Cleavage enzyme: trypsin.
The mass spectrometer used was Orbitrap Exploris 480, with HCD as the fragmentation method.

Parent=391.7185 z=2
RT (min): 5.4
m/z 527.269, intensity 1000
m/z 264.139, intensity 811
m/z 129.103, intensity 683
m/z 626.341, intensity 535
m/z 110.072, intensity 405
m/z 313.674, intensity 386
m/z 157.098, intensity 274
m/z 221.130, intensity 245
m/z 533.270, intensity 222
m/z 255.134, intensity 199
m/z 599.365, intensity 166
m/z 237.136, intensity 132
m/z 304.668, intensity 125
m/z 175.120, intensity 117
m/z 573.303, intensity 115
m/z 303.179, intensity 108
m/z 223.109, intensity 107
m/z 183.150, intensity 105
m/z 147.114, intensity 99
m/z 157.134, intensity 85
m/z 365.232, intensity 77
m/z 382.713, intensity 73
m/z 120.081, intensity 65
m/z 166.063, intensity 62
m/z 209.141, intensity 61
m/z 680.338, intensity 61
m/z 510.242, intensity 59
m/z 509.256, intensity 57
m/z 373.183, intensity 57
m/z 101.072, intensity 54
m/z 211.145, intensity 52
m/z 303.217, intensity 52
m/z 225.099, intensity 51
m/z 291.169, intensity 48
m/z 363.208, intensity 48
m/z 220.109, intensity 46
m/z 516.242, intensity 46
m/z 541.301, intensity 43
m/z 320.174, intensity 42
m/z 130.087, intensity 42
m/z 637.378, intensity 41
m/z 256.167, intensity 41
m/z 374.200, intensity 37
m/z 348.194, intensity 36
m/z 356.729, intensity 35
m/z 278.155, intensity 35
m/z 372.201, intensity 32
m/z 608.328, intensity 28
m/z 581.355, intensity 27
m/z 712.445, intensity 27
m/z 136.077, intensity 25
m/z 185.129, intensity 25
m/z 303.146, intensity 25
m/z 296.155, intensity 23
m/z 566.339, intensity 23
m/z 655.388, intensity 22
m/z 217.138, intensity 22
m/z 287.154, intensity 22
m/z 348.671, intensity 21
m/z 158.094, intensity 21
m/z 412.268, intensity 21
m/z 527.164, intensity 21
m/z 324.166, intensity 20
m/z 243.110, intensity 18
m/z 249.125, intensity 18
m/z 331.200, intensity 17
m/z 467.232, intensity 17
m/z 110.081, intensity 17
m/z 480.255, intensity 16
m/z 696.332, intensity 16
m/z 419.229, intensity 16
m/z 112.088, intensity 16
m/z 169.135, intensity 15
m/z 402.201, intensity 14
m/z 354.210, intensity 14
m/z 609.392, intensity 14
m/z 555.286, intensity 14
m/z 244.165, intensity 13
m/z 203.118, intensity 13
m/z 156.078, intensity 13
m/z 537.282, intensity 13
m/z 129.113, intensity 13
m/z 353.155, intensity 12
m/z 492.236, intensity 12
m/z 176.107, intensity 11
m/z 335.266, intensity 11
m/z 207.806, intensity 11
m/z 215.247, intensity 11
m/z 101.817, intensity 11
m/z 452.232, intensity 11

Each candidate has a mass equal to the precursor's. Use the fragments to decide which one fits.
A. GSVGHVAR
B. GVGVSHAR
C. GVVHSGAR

Pick C, GVVHSGAR. b and y ions that find a matching peak: 3 for A, 6 for B and 11 for C.

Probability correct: 99%
Peak identities:
110.072: H immonium
112.088: R-NH3 immonium
129.103: a2
129.113: R immonium
157.098: b2
158.094: y1-NH3
175.120: y1
209.141: internal VH-CO
225.099: internal HS
237.136: internal VH
255.134: y5-H2O 2+
256.167: b3
264.139: y5 2+
303.179: y3
304.668: y6-H2O 2+
313.674: y6 2+
324.166: internal VHS
363.208: y7 2+
372.201: y4-H2O
373.183: y4-NH3
382.713: p-H2O 2+
480.255: b5
509.256: y5-H2O
510.242: y5-NH3
527.269: y5
537.282: b6
608.328: y6-H2O
626.341: y6